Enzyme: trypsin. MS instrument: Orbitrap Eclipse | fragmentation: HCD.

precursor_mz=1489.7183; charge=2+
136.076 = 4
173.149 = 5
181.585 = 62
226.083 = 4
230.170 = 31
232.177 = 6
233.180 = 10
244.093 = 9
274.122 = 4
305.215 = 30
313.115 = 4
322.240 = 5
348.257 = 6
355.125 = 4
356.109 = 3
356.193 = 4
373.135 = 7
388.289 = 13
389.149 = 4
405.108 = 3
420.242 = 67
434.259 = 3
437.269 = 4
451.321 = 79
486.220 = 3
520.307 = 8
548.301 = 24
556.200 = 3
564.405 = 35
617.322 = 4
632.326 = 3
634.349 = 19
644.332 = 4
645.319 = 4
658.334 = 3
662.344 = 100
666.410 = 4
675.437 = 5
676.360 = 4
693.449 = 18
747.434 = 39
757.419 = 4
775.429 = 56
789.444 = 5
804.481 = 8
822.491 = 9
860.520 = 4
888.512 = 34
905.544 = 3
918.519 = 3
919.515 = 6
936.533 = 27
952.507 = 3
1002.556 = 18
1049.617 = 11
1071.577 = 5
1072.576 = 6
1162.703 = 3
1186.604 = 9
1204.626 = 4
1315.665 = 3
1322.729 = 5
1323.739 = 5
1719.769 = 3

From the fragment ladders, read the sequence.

Charge 2+ and m/z 1489.7183 put the neutral mass of the precursor at 2977.422 Da.

y series, read from the C-terminus, starting from water plus a proton (19.018):
y1 451.321: +432.303 = K(+304.21)
y2 564.405: +113.084 = L/I
y3 693.449: +129.044 = E
y4 822.491: +129.042 = E
y5 936.533: +114.042 = N
y6 1049.617: +113.084 = L/I
y7 1162.703: +113.086 = L/I
y8 1322.729: +160.026 = C(+57.02)
From the final y ion to the full peptide (MH+): 1655.70 = an unread stretch

Take a proton (1.007) as the start and read the b series from the N-terminus:
b1 420.242: +419.235 = D with the terminal +304.21
b2 548.301: +128.059 = Q
b3 662.344: +114.043 = N
b4 775.429: +113.085 = L/I
b5 888.512: +113.083 = L/I
b6 1002.556: +114.044 = N

Between the cleavages of b 1002.556 and y 1322.729, by the precursor mass: 654.15 = an unread stretch

Together the steps give [TMTpro]-DQNLLN[gap 654.15]C[Carbamidomethyl]LLNEELK[TMTpro], with each open stretch written as its mass. Leu and Ile weigh the same, so both are written L.

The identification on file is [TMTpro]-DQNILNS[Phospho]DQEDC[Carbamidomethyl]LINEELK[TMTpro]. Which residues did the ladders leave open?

S[Phospho]DQED accounts for the 654.15 gap (calc. 654.153).
Total: 2977.424 Da calculated, 2977.422 Da from the precursor.

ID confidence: 99%
Peaks accounted for:
b3	662.34
y1	451.32
b1	420.24
b4	775.43
a4	747.43
y2	564.41
b5	888.51
cleaved tag	305.22
y5	936.53
b2	548.30
a3	634.35
b6	1002.56
y3	693.45
y6	1049.62
y4	822.49
b8-98	1186.60
int. DQ	244.09
a2	520.31
y4-18	804.48
int. DQE	373.14
y5-17	919.52
y8 M+1	1323.74
y3-18	675.44
y8	1322.73
b7-98	1071.58
int. DQE-18	355.13
int. C[Carbamidomethyl]L	274.12
int. QNI	356.19
int. DC[Carbamidomethyl]L	389.15
b3-17	645.32
a5	860.52
b4-18	757.42
b3-18	644.33
y5-18	918.52
y7	1162.70
int. INEE	486.22
int. EDC[Carbamidomethyl]	405.11